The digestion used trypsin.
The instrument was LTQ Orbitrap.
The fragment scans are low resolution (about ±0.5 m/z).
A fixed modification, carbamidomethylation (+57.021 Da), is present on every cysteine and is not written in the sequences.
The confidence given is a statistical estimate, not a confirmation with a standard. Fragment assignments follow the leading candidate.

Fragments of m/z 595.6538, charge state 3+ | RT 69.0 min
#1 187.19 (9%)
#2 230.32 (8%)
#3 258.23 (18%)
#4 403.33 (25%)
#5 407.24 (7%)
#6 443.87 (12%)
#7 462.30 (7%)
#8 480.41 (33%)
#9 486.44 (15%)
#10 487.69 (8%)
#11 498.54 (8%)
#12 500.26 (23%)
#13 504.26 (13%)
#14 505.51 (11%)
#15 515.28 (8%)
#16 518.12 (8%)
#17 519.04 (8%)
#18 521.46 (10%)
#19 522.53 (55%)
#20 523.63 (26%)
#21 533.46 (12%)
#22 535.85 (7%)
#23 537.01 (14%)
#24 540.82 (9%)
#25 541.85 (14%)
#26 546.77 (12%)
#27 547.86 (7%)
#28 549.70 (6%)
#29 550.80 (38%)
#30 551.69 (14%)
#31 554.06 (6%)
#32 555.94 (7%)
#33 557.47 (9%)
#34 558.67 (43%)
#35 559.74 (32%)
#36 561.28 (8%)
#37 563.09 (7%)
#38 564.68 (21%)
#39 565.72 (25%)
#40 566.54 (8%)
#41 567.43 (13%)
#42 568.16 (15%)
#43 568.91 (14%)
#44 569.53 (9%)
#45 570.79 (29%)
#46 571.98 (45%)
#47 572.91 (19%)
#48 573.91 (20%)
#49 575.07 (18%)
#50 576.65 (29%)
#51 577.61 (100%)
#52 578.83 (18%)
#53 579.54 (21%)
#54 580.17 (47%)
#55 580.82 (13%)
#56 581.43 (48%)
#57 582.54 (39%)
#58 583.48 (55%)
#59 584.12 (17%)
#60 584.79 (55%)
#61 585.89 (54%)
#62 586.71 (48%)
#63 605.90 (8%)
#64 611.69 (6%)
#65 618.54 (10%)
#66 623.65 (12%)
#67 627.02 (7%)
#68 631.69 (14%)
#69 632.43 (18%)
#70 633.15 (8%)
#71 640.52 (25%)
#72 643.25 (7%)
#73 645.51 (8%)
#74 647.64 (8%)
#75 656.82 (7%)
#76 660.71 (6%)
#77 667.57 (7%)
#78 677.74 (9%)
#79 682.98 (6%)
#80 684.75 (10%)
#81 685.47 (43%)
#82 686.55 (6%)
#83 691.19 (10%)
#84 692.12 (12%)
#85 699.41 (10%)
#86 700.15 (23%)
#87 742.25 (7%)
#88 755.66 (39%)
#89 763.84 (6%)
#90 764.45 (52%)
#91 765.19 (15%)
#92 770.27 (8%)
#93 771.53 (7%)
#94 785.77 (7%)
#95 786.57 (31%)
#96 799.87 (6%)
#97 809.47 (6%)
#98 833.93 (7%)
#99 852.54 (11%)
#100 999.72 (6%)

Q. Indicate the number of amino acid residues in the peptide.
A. 14 amino acid residues.

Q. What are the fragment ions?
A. 230.32 a2; 258.23 b2; 443.87 b7(2+); 500.26 b4 or b8(2+); 522.53 y4; 523.63 y4 isotope; 550.80 b9(2+); 632.43 b10(2+); 685.47 y5; 686.55 y5 isotope; 700.15 y11(2+); 764.45 y12(2+); 771.53 b6; 786.57 y6; 999.72 b8

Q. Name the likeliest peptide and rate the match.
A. AWELHK[Label:13C(6)]DITYLNNR[Label:13C(6)] (very strong, 99%)

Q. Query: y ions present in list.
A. y4, y5, y6, y11 and y12.